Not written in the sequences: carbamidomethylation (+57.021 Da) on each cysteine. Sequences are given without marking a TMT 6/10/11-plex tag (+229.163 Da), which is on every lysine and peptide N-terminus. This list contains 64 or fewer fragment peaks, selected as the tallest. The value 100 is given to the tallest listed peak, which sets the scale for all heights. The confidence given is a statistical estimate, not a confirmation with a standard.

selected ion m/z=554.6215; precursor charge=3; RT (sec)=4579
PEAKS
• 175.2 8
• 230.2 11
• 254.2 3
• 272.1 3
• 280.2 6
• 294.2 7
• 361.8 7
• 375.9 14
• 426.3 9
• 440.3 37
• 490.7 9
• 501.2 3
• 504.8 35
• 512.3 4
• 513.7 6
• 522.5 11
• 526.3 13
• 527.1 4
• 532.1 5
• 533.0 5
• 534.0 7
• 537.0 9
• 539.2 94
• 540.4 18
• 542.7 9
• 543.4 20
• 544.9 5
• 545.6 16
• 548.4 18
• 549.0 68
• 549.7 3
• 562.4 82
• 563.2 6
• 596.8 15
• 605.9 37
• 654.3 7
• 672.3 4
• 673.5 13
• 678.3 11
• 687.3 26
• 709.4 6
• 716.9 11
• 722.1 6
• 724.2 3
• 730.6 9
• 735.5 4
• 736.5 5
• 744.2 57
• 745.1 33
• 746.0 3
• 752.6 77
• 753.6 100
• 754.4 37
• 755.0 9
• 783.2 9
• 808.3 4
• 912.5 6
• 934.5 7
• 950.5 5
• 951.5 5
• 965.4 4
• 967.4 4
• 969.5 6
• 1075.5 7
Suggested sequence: KYEEDSYNR [0.99]
Mods: only the fixed ones; Formula: C67[13C]8H114N16[15N]2O24; Monoisotopic mass: 1660.8462 Da; Mass error: -2.1 ppm; Share of listed intensity explained: 50%; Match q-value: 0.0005
Fragment ions:
mz,ion
539.2,y4
562.4,b5++
549.0,parent-H2O+++
744.2,b8++
605.9,b6++
440.3,b3++
504.8,b4++
687.3,b7++
540.4,y4 isotope
596.8,b6-H2O++
375.9,b2++
678.3,b7-H2O++
783.2,y6
175.2,y1
294.2,b1++
654.3,y5
1075.5,y8
912.5,y7
272.1,y2-NH3

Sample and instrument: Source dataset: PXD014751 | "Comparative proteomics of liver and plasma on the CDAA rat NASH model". Sample organism: Rattus norvegicus. The sample: strain: Han Wistar (RjHan:WI); time: 12 weeks on diet; diet: CDAA and CSAA animals mixed in one TMT plex. The enzyme used for digestion was trypsin. Acquisition: CID on Orbitrap Fusion Lumos. Fragment tolerance: 0.5 m/z.